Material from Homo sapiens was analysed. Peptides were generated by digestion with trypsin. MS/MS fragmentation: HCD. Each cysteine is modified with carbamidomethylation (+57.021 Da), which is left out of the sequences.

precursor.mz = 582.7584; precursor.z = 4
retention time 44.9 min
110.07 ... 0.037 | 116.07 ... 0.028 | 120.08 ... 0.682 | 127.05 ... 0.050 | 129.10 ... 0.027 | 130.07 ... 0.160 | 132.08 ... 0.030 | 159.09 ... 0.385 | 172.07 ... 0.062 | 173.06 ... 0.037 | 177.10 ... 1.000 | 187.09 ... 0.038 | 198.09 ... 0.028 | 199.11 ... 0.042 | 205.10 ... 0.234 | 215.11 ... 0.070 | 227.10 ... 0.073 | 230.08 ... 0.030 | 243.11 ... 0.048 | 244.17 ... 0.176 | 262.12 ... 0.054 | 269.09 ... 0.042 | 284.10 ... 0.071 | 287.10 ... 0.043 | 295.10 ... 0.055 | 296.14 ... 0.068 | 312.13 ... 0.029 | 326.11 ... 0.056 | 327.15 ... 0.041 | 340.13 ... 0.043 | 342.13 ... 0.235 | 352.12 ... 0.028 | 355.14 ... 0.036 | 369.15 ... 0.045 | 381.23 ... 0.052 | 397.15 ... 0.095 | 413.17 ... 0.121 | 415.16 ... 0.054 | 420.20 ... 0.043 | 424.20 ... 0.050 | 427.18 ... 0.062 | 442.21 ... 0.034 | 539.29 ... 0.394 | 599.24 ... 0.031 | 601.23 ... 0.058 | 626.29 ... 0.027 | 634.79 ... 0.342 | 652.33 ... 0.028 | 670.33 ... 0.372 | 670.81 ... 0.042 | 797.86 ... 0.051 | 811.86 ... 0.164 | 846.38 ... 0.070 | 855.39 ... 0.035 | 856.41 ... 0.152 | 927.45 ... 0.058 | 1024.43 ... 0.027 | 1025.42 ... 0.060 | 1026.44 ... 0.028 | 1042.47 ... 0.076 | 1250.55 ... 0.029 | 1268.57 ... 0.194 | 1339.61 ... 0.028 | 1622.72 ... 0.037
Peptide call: GFGDGGGAPSWAPEDAWMGTHPK
Probability: 99%
Also possible: none
PTMs: none; Calculated monoisotopic mass: 2327.0066 Da; Mass error: -0.9 ppm; Intensity explained: 80%; Bond coverage: 12 of 22; Protein match: tRNA-splicing endonuclease subunit Sen15 (TSEN15, Q8WW01); Position in protein: 23-45; Species: Homo sapiens; Observed mass: 2327.004 Da
Labelled peaks:
244.17: y2 +PK
381.23: y3 +H
539.29: y5 +GT
670.33: y6 +M
856.41: y7 +W
927.45: y8 +A
1042.47: y9 +D
1268.57: y11 +PE
634.79: y11(2+)
1339.61: y12 +A
855.39: y15(2+) +PSW
205.10: b2 +GF
262.12: b3 +G
129.10: y1-H2O
652.33: y6-H2O
420.20: y7-NH3(2+)
1250.55: y11-H2O
797.86: y14-H2O(2+)
846.38: y15-H2O(2+)
187.09: b2-H2O
601.23: b8-H2O
177.10: a2
172.07: int. GGG
173.06: int. GD
199.11: int. PE-CO
227.10: int. PE
230.08: int. GDG
243.11: int. GGGA
287.10: int. GDGG
296.14: int. GTH
342.13: int. PED
413.17: int. APED
427.18: int. MGTH
442.21: int. APSW
599.24: int. PEDAW
110.07: imm. H
120.08: imm. F
159.09: imm. W